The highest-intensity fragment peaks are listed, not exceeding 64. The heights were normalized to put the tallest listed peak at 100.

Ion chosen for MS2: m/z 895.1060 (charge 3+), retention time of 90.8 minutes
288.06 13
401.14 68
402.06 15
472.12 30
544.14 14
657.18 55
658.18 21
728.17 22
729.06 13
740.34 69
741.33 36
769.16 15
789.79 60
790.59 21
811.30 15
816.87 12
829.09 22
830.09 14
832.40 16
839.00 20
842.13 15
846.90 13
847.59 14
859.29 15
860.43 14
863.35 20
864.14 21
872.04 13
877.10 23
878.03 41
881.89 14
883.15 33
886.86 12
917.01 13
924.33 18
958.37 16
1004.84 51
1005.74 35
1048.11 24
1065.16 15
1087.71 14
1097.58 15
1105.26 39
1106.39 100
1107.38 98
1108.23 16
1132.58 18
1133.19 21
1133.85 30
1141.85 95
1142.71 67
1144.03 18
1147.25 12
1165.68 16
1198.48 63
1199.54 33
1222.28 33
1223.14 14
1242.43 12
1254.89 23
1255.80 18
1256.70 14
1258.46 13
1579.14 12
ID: FALADAGDGVDDANFVFETANAAILR
Assignment confidence: 90%
Mods: none
Molecular formula: C119H179N31O40
Share of listed intensity explained: 51%
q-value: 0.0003
Neutral mass: 2682.296 Da
Ion assignments: y2 = 288.06, y3 = 401.14, y4 = 472.12, y6 = 657.18, y7 = 728.17, y8 = 829.09, y9 = 958.37, y10 = 1105.26, y14++ = 769.16, y20++ = 1048.11, b12 = 1147.25, b15++ = 740.34, b16++ = 789.79, b17++ = 863.35, b22++ = 1106.39, b23++ = 1141.85, b24++ = 1198.48, b25++ = 1254.89, y8-H2O = 811.30, y17-H2O++ = 924.33, b20-H2O++ = 1004.84, b22-H2O++ = 1097.58, y3 13C = 402.06, y6 13C = 658.18, y7 13C = 729.06, y8 13C = 830.09

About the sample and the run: Proteins were subjected to digestion with trypsin. Precursor fragmentation: CID. Expect fragment mass errors of up to 0.5 m/z.